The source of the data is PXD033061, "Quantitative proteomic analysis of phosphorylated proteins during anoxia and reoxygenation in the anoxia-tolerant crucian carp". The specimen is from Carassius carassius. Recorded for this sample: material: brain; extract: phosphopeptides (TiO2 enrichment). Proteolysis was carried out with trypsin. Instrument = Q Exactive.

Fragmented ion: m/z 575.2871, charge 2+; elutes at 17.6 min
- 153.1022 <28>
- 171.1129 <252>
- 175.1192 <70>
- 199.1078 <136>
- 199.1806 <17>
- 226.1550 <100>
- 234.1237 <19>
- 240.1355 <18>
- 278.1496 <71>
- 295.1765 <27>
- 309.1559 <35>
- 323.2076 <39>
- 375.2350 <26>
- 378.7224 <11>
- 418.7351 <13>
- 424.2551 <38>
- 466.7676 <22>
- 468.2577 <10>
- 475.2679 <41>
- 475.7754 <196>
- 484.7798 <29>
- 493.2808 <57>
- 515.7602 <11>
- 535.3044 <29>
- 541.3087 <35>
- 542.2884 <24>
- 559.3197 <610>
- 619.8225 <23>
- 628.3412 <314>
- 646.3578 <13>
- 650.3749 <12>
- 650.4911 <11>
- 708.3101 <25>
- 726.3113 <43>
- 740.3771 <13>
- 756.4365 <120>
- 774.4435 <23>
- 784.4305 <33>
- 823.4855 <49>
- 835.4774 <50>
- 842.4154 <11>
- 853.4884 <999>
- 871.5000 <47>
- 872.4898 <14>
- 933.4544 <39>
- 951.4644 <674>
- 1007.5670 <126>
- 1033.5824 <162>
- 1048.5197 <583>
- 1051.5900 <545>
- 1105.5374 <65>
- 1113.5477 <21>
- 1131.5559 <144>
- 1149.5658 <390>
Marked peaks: [(175.12, "y1"), (375.24, "y3"), (559.32, "y5"), (726.31, "y6"), (951.46, "y8"), (1048.52, "y9"), (199.11, "b2"), (424.26, "b4"), (541.31, "y5-H2O"), (542.29, "y5-NH3"), (628.34, "y6-H3PO4"), (708.31, "y6-H2O"), (756.44, "y7-H3PO4"), (378.72, "y7-H3PO4++"), (853.49, "y8-H3PO4"), (933.45, "y8-H2O"), (475.78, "y9-H3PO4++"), (515.76, "y9-H2O++"), (278.15, "b3-H2O"), (493.28, "b5-H3PO4"), (171.11, "a2"), (1149.57, "parent"), (226.16, "int. PK"), (323.21, "int. PPK")]
Peptide call: TPPKS[Phospho]PSSLR (99%)
PTMs: phosphorylation on S5 | Chemical formula: C46H81N14O18P | Monoisotopic mass: 1148.5591 Da | Precursor mass error: +0.5 ppm | Explained intensity: 75%